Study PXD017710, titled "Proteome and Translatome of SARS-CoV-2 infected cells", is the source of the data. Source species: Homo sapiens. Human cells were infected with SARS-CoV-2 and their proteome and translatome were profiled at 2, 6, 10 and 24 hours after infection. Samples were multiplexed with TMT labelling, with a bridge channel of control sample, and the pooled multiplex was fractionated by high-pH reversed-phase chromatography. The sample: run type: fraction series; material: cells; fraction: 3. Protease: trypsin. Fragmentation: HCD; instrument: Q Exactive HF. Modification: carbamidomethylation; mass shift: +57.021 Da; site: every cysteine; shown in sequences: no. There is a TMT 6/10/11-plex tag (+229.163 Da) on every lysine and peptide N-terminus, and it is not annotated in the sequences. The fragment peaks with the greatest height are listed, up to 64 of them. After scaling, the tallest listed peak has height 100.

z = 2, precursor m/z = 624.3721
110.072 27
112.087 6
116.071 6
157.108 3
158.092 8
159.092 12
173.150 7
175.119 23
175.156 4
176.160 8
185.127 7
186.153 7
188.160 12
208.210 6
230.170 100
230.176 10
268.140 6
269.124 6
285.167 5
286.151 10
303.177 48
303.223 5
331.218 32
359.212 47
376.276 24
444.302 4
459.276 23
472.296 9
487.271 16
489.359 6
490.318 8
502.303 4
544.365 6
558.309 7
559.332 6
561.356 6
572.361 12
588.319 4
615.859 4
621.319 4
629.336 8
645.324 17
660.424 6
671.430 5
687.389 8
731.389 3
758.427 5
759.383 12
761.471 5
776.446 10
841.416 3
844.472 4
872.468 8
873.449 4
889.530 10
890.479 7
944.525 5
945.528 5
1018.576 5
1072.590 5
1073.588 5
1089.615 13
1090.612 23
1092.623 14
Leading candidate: EISQANK
Assignment confidence: highly likely
Chemical formula: C48[13C]8H96N12[15N]2O17
Matched intensity: 39%
Bond coverage: 6 of 6
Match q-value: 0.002
Residues whose order the peaks leave open: none
Peaks accounted for:
intact tag 230.170
a1 331.218
b1 359.212
y1 376.276
a2 444.302
b2 472.296
y2 490.318
b3 559.332
y3 561.356
p-NH3 2+ 615.859
b4 687.389
b5 758.427
y5 776.446
a6 844.472
b6 872.468
y6 889.530